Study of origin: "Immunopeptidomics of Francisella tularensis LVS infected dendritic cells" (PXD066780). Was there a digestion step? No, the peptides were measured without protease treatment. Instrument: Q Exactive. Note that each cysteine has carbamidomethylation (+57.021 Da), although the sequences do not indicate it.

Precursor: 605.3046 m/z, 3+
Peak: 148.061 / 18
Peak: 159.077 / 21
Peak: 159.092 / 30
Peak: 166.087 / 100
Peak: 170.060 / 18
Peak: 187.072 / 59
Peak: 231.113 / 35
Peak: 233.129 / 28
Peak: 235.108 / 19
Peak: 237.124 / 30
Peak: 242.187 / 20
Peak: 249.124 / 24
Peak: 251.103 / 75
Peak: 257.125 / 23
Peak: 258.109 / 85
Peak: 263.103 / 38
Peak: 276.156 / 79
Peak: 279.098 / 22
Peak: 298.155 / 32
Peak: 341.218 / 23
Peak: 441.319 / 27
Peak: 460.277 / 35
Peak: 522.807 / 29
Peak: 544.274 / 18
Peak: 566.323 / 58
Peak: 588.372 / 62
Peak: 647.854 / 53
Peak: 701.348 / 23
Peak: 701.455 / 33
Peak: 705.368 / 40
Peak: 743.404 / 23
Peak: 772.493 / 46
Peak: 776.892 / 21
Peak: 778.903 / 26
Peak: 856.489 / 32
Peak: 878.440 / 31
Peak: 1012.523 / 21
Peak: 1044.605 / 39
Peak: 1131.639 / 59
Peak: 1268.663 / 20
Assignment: AGEFDYSGSQAIKALKE
How sure: 99%
PTMs: none | Elemental formula: C80H124N20O28 | Precursor mass error: +1.4 ppm | Matched intensity: 64% | Cleavages seen: 11 of 16 | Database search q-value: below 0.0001 | Residues the ladder does not order: A1-E3, G8-Q10, A14-L15
Assignments:
* 258.11 = b3+
* 276.16 = y2+
* 251.10 = internal YS
* 588.37 = y5+
* 187.07 = internal GE
* 1131.64 = y11+
* 566.32 = y11++
* 647.85 = y12++
* 772.49 = y7+
* 705.37 = y13++
* 1044.61 = y10+
* 263.10 = internal FD
* 460.28 = y4+
* 701.46 = y6+
* 522.81 = y10++
* 441.32 = internal KALK
* 778.90 = y14++
* 279.10 = internal DY
* 159.08 = internal GE-CO
* 242.19 = internal IK
* 235.11 = internal FD-CO
* 148.06 = y1+